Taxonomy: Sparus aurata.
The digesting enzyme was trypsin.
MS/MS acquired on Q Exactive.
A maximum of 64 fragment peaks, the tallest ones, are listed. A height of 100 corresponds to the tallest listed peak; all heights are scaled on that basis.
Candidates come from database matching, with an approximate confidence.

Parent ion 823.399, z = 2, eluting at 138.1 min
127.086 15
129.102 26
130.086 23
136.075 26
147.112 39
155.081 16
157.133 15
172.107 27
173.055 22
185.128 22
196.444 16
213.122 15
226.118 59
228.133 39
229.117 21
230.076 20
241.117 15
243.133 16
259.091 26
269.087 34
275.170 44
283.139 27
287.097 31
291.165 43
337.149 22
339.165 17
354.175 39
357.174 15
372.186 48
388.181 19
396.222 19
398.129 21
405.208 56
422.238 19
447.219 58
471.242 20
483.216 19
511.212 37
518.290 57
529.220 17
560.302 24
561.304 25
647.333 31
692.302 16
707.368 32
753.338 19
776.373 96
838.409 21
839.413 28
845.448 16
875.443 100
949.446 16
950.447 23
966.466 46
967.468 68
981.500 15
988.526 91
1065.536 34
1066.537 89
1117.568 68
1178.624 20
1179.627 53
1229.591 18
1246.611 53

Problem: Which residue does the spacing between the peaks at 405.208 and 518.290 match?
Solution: The residue matching the gap of 113.082 is leucine or isoleucine (L/I), residue mass 113.084.

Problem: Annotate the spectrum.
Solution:
129.102,y1-H2O
130.086,y1-NH3
147.112,y1
173.055,b2
228.133,int LN
229.117,int VE
230.076,b3
243.133,int LE
259.091,int EE
269.087,b4-H2O
287.097,b4
291.165,y3
339.165,int ELN-H2O
357.174,int ELN
372.186,int LNSG
388.181,y4-NH3
405.208,y4
471.242,int EELV
511.212,b6-H2O
518.290,y5
529.220,b6
647.333,y6
753.338,b8-H2O
776.373,y7
875.443,y8
988.526,y9
1117.568,y10
1229.591,y11-NH3
1246.611,y11

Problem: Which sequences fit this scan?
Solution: GDGGLEELVEELNSGK - 0.99
Further peaks fit a co-eluting peptide: LAGPQLVQMFIGDGAK (2+, m/z 822.94): b2 185.128, y3 275.170, y5 447.219, y6 560.302, y7 707.368, y8 838.409, y9 966.466, y10 1065.536, y11 1178.624